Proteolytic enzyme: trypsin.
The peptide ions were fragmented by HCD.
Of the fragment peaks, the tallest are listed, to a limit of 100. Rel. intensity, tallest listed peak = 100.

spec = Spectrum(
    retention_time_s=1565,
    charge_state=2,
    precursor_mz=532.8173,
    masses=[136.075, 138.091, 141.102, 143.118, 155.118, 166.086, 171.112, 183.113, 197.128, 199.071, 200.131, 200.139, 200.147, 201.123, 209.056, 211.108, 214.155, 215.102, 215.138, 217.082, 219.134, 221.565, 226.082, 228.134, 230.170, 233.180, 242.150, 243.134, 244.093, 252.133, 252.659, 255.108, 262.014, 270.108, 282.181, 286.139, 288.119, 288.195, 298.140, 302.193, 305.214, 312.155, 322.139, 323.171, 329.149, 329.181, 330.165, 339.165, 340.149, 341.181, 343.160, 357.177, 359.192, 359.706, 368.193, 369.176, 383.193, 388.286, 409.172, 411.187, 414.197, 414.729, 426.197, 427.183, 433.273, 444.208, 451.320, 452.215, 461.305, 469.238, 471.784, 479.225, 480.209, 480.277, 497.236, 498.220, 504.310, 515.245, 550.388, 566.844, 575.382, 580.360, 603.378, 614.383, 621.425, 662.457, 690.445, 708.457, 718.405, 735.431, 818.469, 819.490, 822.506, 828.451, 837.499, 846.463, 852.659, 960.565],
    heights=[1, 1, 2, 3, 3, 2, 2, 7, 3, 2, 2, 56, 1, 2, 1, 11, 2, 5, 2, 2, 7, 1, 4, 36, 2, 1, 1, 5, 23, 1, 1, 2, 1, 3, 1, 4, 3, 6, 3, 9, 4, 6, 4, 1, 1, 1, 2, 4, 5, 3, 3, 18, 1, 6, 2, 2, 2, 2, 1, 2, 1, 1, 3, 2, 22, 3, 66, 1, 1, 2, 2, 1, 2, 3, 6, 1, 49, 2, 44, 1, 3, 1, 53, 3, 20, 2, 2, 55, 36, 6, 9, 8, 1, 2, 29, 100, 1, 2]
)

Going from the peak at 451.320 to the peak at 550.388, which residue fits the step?
The gap comes to 99.068. The residue that fits is valine (V), residue mass 99.068.

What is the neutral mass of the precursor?
Result 1063.620 Da; calc: (m/z − 1.00728) × 2.

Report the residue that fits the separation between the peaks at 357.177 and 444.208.
The difference is 87.031, which corresponds to serine (S), residue mass 87.032.

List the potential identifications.
NLESAVK[TMTpro]
Estimated confidence: confident

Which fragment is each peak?
y1 = 451.32, a2 = 200.14, y4 = 708.46, y2 = 550.39, b2 = 228.13, y5 = 837.50, y3 = 621.43, b3 = 357.18, b2-NH3 = 211.11, y5-H2O = 819.49, int. LES-H2O = 312.16, b5-H2O = 497.24, b3-NH3 = 340.15, int. LE = 243.13, intact tag = 305.21, b3-H2O = 339.17, int. AV-CO = 143.12, b4-H2O = 426.20, int. ESA-H2O = 270.11, int. ESA = 288.12, b4 = 444.21, y4-H2O = 690.45, int. ES-H2O = 199.07, int. LE-CO = 215.14, b5 = 515.25, int. LES = 330.17, b4-NH3 = 427.18, int. AV = 171.11, int. ES = 217.08, b5-NH3 = 498.22, a3 = 329.18

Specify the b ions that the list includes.
b2, b3, b4 and b5.

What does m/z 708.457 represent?
Ion y4 is the peak at m/z 708.457: the last 4 residues (SAVK), charge 1+.